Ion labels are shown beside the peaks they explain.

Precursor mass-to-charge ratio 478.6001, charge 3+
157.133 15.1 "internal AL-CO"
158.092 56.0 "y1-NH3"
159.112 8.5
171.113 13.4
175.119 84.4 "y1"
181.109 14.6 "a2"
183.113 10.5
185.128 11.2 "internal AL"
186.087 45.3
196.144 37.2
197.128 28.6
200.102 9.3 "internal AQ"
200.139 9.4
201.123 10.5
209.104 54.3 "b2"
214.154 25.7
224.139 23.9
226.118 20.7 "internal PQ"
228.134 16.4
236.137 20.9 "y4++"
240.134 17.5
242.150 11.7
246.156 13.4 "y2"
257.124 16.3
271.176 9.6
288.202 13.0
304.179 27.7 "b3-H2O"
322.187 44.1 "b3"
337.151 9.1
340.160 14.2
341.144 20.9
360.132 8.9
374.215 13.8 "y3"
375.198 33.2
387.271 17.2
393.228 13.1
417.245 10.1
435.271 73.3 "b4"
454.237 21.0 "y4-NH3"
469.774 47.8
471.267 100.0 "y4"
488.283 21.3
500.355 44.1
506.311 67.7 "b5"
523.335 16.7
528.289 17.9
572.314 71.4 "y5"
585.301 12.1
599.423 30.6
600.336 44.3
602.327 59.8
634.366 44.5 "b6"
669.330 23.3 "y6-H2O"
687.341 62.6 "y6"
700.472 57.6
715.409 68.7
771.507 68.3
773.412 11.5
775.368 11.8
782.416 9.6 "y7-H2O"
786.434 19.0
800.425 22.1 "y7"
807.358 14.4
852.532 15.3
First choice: HALLAQLDTPQAR
Estimated probability: 0.99
Mods: none
Calculated mass: 1432.7787 Da
Precursor mass error: -0.1 ppm
Intensity explained: 47%
Backbone bonds with an ion: 11 of 12
Organism: Ruegeria pomeroyi
Observed mass: 1432.778 Da
Order not shown by the fragments: H1-A2
Probably co-isolated: QLINIAER (2+), giving 242.150 is b2, 375.198 is y3, 488.283 is y4, 602.327 is y5, 715.409 is y6

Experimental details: The study's record names Alteromonas macleodii and Ruegeria pomeroyi DSS-3. Sample details: strain: DSS-3; material: cells; medium: acetate. The protein sample was treated with trypsin for digestion. Instrument for these spectra: Orbitrap Fusion.